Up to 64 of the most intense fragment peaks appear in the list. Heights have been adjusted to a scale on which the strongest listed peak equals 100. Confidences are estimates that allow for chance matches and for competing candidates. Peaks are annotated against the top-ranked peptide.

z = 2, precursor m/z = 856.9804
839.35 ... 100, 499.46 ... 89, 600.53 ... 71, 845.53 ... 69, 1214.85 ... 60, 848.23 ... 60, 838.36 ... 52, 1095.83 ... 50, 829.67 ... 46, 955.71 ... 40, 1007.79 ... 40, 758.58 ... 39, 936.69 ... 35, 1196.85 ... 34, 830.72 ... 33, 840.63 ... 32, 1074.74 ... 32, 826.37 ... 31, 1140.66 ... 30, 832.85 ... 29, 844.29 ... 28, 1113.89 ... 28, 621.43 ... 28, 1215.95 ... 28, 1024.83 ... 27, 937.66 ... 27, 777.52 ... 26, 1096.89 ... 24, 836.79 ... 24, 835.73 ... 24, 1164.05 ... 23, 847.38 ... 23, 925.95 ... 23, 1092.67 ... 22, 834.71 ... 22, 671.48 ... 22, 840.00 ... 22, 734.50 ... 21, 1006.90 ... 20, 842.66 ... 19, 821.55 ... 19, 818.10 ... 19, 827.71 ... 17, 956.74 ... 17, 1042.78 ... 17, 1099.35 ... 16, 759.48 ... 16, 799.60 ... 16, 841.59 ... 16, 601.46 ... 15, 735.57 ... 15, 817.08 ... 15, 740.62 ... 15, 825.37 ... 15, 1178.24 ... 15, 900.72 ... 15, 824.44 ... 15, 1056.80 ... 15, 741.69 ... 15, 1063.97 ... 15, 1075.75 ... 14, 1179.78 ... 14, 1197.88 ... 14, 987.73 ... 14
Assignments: 499.46: y5, 600.53: y6, 1214.85: b13, 848.23: precursor-H2O++, 829.67: y9, 955.71: b10, 758.58: y8, 1196.85: b13-H2O, 1074.74: y12, 1113.89: b12, 1215.95: b13 isotope, 1024.83: b11-H2O, 671.48: y7, 956.74: b10 isotope, 1042.78: b11, 759.48: y8 isotope, 601.46: y6 isotope, 900.72: y10, 1075.75: y12 isotope, 1197.88: b13-H2O isotope, 987.73: y11
Proposed peptide: VLVDIVSSAASATPGLGR
Posterior probability: 90%
Runners-up: n/a
Molecular formula: C74H129N21O25; Calculated monoisotopic mass: 1711.9468 Da; Precursor error: -0.4 ppm; Neutral mass: 1711.946 Da; Residues whose order the peaks leave open: V1-V6, P14-R18

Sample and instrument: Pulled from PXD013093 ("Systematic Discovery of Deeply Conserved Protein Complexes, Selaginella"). The specimen is from Selaginella moellendorffii. The sample: run type: fraction series; material: green tissue; extract: native protein extract, size exclusion chromatography; fraction: SEC fraction 05. Digestion protease: trypsin. Acquisition instrument: Orbitrap Fusion Lumos. Fragments were measured at unit resolution, so match them within 0.5 m/z.